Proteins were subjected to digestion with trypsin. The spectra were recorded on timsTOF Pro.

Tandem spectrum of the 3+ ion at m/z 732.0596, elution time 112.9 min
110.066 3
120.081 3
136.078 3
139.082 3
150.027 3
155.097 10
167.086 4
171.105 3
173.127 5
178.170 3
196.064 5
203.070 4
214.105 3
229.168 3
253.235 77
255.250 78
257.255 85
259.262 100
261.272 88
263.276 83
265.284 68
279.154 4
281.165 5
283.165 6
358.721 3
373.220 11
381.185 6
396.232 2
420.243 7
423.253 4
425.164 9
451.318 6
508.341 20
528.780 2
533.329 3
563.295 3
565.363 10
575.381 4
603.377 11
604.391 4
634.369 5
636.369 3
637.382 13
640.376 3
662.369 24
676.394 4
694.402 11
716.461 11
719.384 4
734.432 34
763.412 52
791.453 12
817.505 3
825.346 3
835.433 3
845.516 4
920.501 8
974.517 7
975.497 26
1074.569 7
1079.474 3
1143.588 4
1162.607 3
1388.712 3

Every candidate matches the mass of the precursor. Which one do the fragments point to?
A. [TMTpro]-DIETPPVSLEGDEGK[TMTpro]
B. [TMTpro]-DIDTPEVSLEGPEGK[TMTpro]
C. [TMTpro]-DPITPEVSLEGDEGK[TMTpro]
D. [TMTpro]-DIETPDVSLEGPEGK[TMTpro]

Selected: D, [TMTpro]-DIETPDVSLEGPEGK[TMTpro]. b and y ion matches: 7 for A, 11 for B, 4 for C and 13 for D.

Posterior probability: 99%
Peak assignments: b4 (763.412) | y4 (734.432) | b6 (975.497) | b3 (662.369) | y2 (508.341) | y3 (637.382) | y5 (791.453) | y6 (920.501) | b7 (1074.569) | b1 (420.243) | y1 (451.318) | a3 (634.369) | b8-H2O (1143.588) | y4-H2O++ (358.721) | b2 (533.329) | y5++ (396.232)